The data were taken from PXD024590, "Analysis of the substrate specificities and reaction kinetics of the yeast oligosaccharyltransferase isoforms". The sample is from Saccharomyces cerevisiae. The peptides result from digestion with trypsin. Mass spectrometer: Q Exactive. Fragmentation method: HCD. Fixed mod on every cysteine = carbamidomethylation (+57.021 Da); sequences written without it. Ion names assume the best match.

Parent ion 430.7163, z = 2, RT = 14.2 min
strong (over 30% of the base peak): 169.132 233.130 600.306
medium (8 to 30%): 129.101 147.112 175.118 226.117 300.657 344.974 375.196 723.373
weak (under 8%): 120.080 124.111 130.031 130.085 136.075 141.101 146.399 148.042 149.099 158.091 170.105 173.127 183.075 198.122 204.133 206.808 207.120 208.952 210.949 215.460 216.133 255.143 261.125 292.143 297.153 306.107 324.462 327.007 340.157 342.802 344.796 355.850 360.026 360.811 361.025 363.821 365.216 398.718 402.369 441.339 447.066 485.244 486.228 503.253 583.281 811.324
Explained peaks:
y1 +R	175.118
y3 +AE	375.196
y4 +Q	503.253
y5 +P	600.306
y5^2+	300.657
b2 +M[Oxidation]L	261.125
y1-NH3	158.091
y4-H2O	485.244
y4-NH3	486.228
y5-NH3	583.281
y5-NH3^2+	292.143
a2	233.130
parent-CH4SO^2+	398.718
internal-PQ-CO	198.122
internal-PQ	226.117
internal-PQA	297.153
Possible identities: {"M[Oxidation]LPQAER": 0.90}
PTMs: oxidation on M1 | Molecular formula: C35H61N11O12S | Precursor mass error: -4.8 ppm | Share of listed intensity explained: 60% | Bond coverage: 4 of 6 | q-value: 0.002 | From protein: RNA-binding protein PIN4 (PIN4, P34217) | Protein's organism: Saccharomyces cerevisiae | Precursor neutral mass: 859.418 Da